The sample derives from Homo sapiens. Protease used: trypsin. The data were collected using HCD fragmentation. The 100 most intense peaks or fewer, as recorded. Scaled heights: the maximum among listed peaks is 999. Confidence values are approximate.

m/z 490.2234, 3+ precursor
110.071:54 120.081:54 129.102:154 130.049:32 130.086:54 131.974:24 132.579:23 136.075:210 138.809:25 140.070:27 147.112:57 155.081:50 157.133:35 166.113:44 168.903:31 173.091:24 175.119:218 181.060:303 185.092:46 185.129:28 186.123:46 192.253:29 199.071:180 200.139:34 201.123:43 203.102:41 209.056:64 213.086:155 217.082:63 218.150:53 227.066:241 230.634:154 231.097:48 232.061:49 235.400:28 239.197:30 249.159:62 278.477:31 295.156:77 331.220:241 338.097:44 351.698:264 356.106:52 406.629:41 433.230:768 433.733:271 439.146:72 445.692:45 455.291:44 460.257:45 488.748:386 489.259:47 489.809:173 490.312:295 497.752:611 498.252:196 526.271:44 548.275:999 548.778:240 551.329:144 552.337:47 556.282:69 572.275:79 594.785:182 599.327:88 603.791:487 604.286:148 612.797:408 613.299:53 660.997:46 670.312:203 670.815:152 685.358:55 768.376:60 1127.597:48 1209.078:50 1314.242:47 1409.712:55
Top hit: EDQ(+0.98)TEYLEERR [0.99]
PTMs: deamidation on Q3; Elemental formula: C60H93N17O26; Monoisotopic mass: 1467.6478 Da; Precursor error: +0.4 ppm; Matched intensity: 62%; Backbone bonds with an ion: 10 of 10; Observed mass: 1467.648 Da
Peak annotations: {"136.075": "imm Y", "166.113": "y(2) 2+", "175.119": "y(1)", "203.102": "int Q(+0.98)T-CO", "213.086": "int Q(+0.98)T-H2O", "217.082": "a(2)", "227.066": "b(2)-H2O", "230.634": "y(3) 2+", "231.097": "int Q(+0.98)T", "295.156": "y(4) 2+", "331.220": "y(2)", "351.698": "y(5) 2+", "356.106": "b(3)-H2O", "433.230": "y(6) 2+", "433.733": "y(6) 2+ iso1", "497.752": "y(7) 2+", "498.252": "y(7) 2+ iso1", "548.275": "y(8) 2+", "548.778": "y(8) 2+ iso1", "572.275": "y(4)-NH3", "603.791": "y(9)-H2O 2+", "612.797": "y(9) 2+", "613.299": "y(9) 2+ iso1", "670.312": "y(10) 2+", "670.815": "y(10) 2+ iso1", "685.358": "y(5)-NH3"}